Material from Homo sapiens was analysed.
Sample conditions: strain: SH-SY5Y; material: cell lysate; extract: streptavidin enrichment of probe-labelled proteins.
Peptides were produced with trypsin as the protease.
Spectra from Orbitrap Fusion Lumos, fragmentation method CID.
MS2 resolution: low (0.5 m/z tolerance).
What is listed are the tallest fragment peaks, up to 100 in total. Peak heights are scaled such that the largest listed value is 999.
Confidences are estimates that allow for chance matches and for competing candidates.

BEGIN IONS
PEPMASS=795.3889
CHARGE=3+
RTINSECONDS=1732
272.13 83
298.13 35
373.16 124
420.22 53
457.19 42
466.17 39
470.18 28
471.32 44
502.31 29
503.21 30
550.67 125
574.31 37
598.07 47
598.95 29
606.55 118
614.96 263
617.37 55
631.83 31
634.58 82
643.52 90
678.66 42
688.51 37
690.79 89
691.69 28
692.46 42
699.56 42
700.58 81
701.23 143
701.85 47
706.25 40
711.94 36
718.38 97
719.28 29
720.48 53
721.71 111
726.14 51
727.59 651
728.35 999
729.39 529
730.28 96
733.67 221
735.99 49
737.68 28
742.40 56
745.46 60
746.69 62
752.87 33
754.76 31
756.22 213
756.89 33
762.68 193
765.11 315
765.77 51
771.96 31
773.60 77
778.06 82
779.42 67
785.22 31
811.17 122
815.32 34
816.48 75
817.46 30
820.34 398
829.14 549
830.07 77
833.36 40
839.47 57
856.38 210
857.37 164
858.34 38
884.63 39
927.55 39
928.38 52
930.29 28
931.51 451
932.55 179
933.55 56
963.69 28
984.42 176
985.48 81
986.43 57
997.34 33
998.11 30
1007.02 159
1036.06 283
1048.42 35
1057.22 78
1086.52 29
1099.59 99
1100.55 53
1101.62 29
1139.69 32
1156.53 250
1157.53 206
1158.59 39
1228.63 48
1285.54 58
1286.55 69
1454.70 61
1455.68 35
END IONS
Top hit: VSQGSK(+229.16)DPAEGDGAQPEETPR
Match probability: 0.99
Modified residues: a TMT 6/10/11-plex tag on K6 | Calculated mass: 2383.1455 Da | Mass error: -0.2 ppm | Intensity explained: 58% | Protein: Neutral alpha-glucosidase AB (GANAB, Q14697) | Organism: Homo sapiens | Measured neutral mass: 2383.145 Da
Peaks accounted for: 272.13 y(2), 298.13 b(3)-17, 373.16 y(3), 502.31 y(4), 550.67 y(10)^2 or b(9)^2, 614.96 b(10)^2, 643.52 b(11)^2 or y(12)^2, 690.79 y(18)^3, 701.23 b(12)^2, 718.38 y(14)-18^2, 727.59 y(14)^2, 728.35 y(6), 733.67 y(19)^3, 762.68 y(20)^3, 765.11 b(14)^2, 816.48 b(6), 817.46 b(6)+i, 820.34 b(15)-18^2 or b(15)-17^2, 829.14 b(15)^2, 856.38 y(7), 927.55 y(8), 931.51 b(7), 932.55 b(7)+i, 984.42 y(9), 985.48 y(9)+i, 1099.59 b(9) or y(19)^2, 1156.53 y(11), 1157.53 y(11)+i, 1228.63 b(10), 1285.54 y(12)